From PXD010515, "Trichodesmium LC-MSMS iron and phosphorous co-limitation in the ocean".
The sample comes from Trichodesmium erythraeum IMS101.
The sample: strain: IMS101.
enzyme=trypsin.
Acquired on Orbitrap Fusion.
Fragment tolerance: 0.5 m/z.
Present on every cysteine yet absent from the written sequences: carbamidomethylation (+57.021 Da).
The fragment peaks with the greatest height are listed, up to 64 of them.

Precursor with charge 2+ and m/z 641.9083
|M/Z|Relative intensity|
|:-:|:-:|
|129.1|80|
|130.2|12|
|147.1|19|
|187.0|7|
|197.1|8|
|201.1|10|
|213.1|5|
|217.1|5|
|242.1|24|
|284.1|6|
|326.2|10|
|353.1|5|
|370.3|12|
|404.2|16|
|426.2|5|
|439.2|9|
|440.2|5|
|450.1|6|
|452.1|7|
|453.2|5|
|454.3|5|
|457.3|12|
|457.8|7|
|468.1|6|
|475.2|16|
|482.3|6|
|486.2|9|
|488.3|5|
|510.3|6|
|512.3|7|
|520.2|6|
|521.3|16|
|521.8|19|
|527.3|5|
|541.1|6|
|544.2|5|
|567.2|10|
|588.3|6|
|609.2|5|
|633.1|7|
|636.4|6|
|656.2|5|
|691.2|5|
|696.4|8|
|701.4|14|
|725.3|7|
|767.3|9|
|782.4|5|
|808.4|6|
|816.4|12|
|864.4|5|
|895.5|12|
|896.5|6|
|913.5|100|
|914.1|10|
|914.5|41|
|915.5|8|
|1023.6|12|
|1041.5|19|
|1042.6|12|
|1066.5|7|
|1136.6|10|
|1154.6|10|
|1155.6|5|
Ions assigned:
y(1): 147.1
y(4): 404.2
y(5): 475.2
y(6): 588.3
y(7): 701.4
y(8): 816.4
y(9): 913.5
y(10): 1041.5
y(10)(2+): 521.8
y(11): 1154.6
b(2): 242.1
b(3): 370.3
b(7): 808.4
b(10): 1023.6
b(11): 1136.6
y(1)-H2O: 129.1
y(9)-H2O: 895.5
b(3)-NH3: 353.1
a(4): 439.2
y(9)(2+) or y(5)-H2O: 457.3
y(10)+i: 1042.6
y(11)+i: 1155.6
Likeliest peptide: KLKPDLIASGIK - almost certain, 99%
Molecular formula: C59H107N15O16; Theoretical neutral mass: 1281.8020 Da; Precursor error: +0.0 ppm; Intensity explained: 57%; Cleavages seen: 10 of 11; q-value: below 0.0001; Protein: Nitrogenase protein alpha chain (nifD, O84929); Protein's organism: Trichodesmium erythraeum; Precursor neutral mass: 1281.802 Da; Residues the ladder does not order: S9-G10